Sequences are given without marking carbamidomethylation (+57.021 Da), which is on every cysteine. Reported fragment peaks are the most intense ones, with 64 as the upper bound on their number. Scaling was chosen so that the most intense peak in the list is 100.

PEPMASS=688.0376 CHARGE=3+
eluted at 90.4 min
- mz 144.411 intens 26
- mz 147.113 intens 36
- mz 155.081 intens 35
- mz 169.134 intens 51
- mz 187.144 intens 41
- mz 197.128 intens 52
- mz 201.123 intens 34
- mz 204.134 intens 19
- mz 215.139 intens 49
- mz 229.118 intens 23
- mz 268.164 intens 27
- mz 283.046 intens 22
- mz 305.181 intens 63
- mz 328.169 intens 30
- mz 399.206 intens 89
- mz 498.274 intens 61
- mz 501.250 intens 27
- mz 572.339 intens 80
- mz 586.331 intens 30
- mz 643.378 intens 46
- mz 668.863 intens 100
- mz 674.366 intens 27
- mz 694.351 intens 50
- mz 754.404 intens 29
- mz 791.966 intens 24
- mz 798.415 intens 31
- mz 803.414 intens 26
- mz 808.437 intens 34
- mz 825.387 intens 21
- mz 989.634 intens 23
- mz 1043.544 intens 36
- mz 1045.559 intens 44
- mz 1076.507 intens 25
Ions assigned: y1 at 147.11, y2 at 204.13, y3 at 305.18, y6 at 572.34, y7 at 643.38, y11 at 1043.54, y14^2+ at 668.86, b2 at 229.12, y8-NH3 at 754.40, a2 at 201.12, internal-AVP at 268.16, internal-PVM at 328.17, internal-PVMA at 399.21, internal-PVMAV at 498.27
Call: EVPVMAVPPVGSQQAPAVTGK - good
Molecular formula: C91H152N24O28S; Theoretical neutral mass: 2061.0929 Da; Backbone bonds with an ion: 8 of 20; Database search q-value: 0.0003; From protein: Ribosome binding protein 1a (RRBP1, A0A671YV38); Position in protein: 265-285; Protein's organism: Sparus aurata; Observed mass: 2061.091 Da

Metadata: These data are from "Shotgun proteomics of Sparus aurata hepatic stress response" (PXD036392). Sample source (organism): Sparus aurata. Experimental condition: material: liver; trial: net handling; time: 45 days. Proteins were subjected to digestion with trypsin. These spectra were measured on Q Exactive.